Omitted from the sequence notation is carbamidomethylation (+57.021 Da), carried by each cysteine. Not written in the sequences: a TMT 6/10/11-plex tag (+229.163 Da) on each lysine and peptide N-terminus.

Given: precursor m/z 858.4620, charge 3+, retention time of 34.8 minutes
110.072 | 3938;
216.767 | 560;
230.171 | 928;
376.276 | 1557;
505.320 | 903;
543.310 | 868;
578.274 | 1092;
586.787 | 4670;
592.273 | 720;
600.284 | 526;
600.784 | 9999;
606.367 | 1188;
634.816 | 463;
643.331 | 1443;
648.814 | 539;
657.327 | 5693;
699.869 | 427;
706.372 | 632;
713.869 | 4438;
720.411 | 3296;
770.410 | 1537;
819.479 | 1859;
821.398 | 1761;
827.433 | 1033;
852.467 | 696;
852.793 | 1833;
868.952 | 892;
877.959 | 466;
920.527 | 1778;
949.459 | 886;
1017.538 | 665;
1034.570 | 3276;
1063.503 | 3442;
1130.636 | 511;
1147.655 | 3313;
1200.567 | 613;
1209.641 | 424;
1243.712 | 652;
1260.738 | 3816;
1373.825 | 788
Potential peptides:
1. GGAQYDQNHIILNTVNTEK - high
Modified residues: only the fixed ones | Elemental formula: C106[13C]8H183N29[15N]2O36 | Calculated mass: 2572.3651 Da | Precursor error: -0.4 ppm | Bonds covered: 15 of 18
Peak identities:
600.784  b9²⁺
657.327  b10²⁺
713.869  b11²⁺
110.072  immonium H
1260.738  y9
1063.503  b8
1147.655  y8
720.411  y4
1034.570  y7
819.479  y5
852.793  p-NH3³⁺
920.527  y6
821.398  b6
376.276  y1
770.410  b12²⁺
606.367  y3
827.433  b13²⁺
230.171  cleaved tag
505.320  y2
868.952  b14-H2O²⁺
949.459  b7
543.310  b4
1373.825  y10
592.273  b9-NH3²⁺
852.467  p-H2O³⁺
1017.538  y7-NH3
1243.712  y9-NH3
706.372  b5
1200.567  b9
648.814  b10-NH3²⁺
1130.636  y8-NH3
877.959  b14²⁺

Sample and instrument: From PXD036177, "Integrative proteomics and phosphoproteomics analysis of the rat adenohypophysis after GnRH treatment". Sampled organism(s): Rattus norvegicus. Sample details: material: adenohypophysis; multiplexed conditions: negative control and GnRH (gonadorelin) treated. Proteolysis was carried out with trypsin. Peptides were fragmented with HCD and the spectra were recorded on Q Exactive HF.